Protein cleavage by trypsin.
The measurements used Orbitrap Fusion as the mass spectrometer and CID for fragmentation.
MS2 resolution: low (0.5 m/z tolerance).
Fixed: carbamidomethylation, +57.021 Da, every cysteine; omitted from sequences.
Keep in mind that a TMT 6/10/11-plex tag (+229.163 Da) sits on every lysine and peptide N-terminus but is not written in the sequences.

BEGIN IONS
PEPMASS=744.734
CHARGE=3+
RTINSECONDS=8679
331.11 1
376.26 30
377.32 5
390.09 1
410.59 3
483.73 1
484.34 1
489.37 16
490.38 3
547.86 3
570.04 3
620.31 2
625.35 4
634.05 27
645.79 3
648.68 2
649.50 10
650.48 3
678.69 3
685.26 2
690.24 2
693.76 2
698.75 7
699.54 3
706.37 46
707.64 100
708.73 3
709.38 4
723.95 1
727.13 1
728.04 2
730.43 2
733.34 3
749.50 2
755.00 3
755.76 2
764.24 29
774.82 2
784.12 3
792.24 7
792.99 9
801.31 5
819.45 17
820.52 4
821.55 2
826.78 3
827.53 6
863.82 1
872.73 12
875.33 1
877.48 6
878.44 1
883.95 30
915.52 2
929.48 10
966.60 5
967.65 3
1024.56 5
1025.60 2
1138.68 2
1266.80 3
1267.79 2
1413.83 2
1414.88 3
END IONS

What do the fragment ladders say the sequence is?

For precursor m/z 744.734 and charge 3+: neutral mass 2231.180 Da.

The y series goes from the C-terminus, and its starting value is water plus a proton (19.018):
y1 376.26: +357.24 = K(+229.16)
y2 489.37: +113.11 = L/I
y3 649.50: +160.13 = C(+57.02)
y4 706.37: +56.87 = G
y5 819.45: +113.08 = L/I
y6 966.60: +147.15 = F
Whole peptide (MH+) minus the last y ion: 1265.59 = unidentified residues

b series, N-terminal end first, starting from the mass of a proton (1.007):
b? 877.48: +876.47 = unidentified residues
b? 1024.56: +147.08 = F
b? 1138.68: +114.12 = N
b? 1413.83: +275.15 = possibly C(+57.02) + D, or F + Q, or M(+15.99) + Q

b 1138.68 plus y 966.60 differs from the neutral mass plus two protons by 127.91 = Q

Result: [876.47 Da]FNQFLGCLK, incomplete where a mass is shown. Any L could be I.

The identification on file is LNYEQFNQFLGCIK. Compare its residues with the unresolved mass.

876.47 Da is (+229.16)-LNYEQ, whose residues add up to 876.454.
Its calculated mass is 2231.181 Da, and the precursor gives 2231.180.

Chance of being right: 99%
Peaks accounted for:
376.26	y(1)
489.37	y(2)
649.50	y(3)
706.37	y(4)
819.45	y(5)
966.60	y(6)
547.86	y(7)^2+
877.48	b(5)
1024.56	b(6)
1138.68	b(7)
570.04	b(7)^2+
634.05	b(8)^2+
1413.83	b(9)
707.64	b(9)^2+
764.24	b(10)^2+
872.73	b(12)^2+
755.00	b(10)-H2O^2+
377.32	y(1) isotope
490.38	y(2) isotope
650.48	y(3) isotope
820.52	y(5) isotope
878.44	b(5) isotope
967.65	y(6) isotope
1025.60	b(6) isotope